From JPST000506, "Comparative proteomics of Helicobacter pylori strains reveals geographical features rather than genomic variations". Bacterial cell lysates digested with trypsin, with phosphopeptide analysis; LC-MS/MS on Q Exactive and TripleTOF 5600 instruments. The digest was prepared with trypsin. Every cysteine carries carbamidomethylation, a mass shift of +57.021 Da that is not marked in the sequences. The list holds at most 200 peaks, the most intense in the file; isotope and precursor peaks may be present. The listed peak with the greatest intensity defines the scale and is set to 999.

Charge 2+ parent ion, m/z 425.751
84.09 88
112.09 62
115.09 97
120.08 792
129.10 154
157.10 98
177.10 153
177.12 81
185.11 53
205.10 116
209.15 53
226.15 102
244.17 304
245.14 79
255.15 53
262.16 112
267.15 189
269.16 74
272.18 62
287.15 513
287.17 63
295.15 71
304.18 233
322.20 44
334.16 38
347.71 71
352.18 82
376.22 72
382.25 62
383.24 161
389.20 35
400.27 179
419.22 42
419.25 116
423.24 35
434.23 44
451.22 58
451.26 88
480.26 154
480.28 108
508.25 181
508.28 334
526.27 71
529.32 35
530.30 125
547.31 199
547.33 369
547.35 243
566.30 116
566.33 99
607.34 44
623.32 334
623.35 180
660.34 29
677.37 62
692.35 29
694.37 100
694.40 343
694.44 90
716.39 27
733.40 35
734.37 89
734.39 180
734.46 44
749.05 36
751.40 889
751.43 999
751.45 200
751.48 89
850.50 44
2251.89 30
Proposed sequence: VGFFRPK
Conf.: 0.99
Modified residues: none
Formula: C42H63N11O8
Theoretical neutral mass: 849.4861 Da
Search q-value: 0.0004
Order taken from the database: P6-K7
Peak labels:
244.17,y2
400.27,y3
547.33,y4
694.40,y5
347.71,y5 2+
751.43,y6
376.22,y6 2+
607.34,b5
226.15,y2-H2O
383.24,y3-NH3
530.30,y4-NH3
677.37,y5-NH3
734.39,y6-NH3
129.10,a2